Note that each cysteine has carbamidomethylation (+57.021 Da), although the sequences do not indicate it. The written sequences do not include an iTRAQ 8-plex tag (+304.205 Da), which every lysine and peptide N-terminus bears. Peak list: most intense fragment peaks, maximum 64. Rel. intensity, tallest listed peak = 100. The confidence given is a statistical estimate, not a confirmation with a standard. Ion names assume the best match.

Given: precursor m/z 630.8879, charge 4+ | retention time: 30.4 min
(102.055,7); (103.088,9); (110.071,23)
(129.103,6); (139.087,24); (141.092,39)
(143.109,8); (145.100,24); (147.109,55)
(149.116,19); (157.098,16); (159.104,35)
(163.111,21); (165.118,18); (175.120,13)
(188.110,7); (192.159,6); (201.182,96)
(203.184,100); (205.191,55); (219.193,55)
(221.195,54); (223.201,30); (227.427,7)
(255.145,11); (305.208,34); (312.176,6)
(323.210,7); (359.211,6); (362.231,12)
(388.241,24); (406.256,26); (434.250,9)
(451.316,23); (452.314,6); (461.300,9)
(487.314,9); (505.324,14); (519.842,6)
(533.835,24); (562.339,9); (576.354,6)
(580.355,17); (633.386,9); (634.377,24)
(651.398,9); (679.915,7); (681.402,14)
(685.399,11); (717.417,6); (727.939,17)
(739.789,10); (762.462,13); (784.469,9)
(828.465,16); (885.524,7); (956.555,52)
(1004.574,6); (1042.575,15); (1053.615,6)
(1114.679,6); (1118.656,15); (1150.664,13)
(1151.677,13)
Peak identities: 451.32 y1 +K, 580.36 y2 +E, 681.40 y3 +T, 828.47 y4 +F, 727.94 y7^2 +PPK, 406.26 b1 +T, 505.32 b2 +V, 533.84 b4^2 +EK, 562.34 y2-H2O, 487.31 b2-H2O, 102.06 imm E, 305.21 whole tag
Putative peptide: TVEKPPKFTEK, 0.99
Molecular formula: C88[13C]28H194N26[15N]4O30
Theoretical neutral mass: 2519.5398 Da
Matched intensity: 17%
Bond coverage: 7 of 10
Precursor neutral mass: 2519.522 Da
Order taken from the database: E3-K4, P5-K7

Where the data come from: The sample analysed here came from Capra hircus. The sample: strain: Anhui white goat; material: ovary; itraq mix: prepubertal and pubertal ovaries. The digestion used trypsin. Instrument = Q Exactive HF.